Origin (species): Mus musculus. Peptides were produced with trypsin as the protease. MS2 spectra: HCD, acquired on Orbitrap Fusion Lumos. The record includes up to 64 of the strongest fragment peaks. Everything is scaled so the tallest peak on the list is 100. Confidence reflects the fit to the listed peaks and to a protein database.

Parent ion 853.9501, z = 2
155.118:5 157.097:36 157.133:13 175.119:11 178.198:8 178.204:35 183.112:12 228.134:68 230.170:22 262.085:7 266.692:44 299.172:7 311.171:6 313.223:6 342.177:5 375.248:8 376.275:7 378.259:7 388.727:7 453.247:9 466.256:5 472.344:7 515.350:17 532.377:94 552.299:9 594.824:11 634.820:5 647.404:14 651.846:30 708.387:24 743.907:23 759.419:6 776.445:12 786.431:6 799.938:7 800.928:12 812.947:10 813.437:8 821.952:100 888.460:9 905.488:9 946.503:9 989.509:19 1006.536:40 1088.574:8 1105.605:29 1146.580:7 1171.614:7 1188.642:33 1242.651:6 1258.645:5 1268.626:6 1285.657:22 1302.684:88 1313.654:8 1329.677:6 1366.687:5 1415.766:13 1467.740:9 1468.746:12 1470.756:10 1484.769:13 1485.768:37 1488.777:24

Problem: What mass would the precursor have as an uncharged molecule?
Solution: 1705.886 Da, which is the difference m/z − 1.00728 multiplied by 2.

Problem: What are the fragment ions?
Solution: 175.12: y1 +R | 532.38: y2 +K[TMT6plex] | 647.40: y3 +D | 776.45: y4 +E | 905.49: y5 +E | 1006.54: y6 +T | 1105.61: y7 +V | 1366.69: y9 +NM[Oxidation] | 157.10: b2 +GV | 228.13: b3 +A | 515.35: y2-NH3 | 759.42: y4-NH3 | 888.46: y5-NH3 | 989.51: y6-NH3 | 1088.57: y7-NH3 | 1188.64: y8-CH4SO | 1302.68: y9-CH4SO | 1415.77: y10-CH4SO | 821.95: p-CH4SO++ | 299.17: AIN internal | 230.17: intact tag

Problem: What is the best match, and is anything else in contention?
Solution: {"GVAINM[Oxidation]VTEEDK[TMT6plex]R": 0.99}

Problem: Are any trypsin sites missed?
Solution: 1 missed: after K12.